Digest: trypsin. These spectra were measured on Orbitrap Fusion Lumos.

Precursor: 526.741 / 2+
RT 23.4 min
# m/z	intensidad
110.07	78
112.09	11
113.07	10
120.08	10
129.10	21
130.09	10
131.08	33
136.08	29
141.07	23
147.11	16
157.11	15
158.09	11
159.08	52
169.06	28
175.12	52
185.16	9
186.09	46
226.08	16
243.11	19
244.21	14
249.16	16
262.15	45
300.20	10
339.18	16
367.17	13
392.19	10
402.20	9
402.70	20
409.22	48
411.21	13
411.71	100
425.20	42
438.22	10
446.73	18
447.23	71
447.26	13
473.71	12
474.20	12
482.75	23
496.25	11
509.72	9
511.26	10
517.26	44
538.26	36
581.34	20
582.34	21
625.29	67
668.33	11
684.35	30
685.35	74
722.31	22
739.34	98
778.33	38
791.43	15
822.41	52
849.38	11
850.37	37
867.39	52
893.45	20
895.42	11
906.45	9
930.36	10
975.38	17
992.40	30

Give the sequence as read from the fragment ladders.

Given a precursor m/z of 526.741 and a charge of 2+, the neutral mass equals 1051.467 Da.

For the y series, read from the C-terminus and start from water plus a proton (19.018):
y1 175.12: +156.10 = R
y2 262.15: +87.03 = S
y3 409.22: +147.07 = F
y4 538.26: +129.04 = E
y5 625.29: +87.03 = S
y6 739.34: +114.05 = N
y7 867.39: +128.05 = Q
Last y ion to whole peptide (MH+): 185.08 = a gap, perhaps A + N, or G + Q

Combined: (185.08 Da)QNSEFSR. These steps give only the mass of each gap.

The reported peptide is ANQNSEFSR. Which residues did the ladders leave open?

AN weighs 185.080, for the gap of 185.08.
Calculated mass 1051.468 Da; observed 1051.467 Da.

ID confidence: 99%
Peak assignments:
112.09  R-NH3 immonium
120.08  F immonium
157.11  y1-H2O
158.09  a2
169.06  b2-NH3
175.12  y1
186.09  b2
262.15  y2
392.19  y3-NH3
409.22  y3
425.20  y7-H2O²⁺
538.26  y4
625.29  y5
722.31  y6-NH3
739.34  y6
849.38  y7-H2O
850.37  y7-NH3
867.39  y7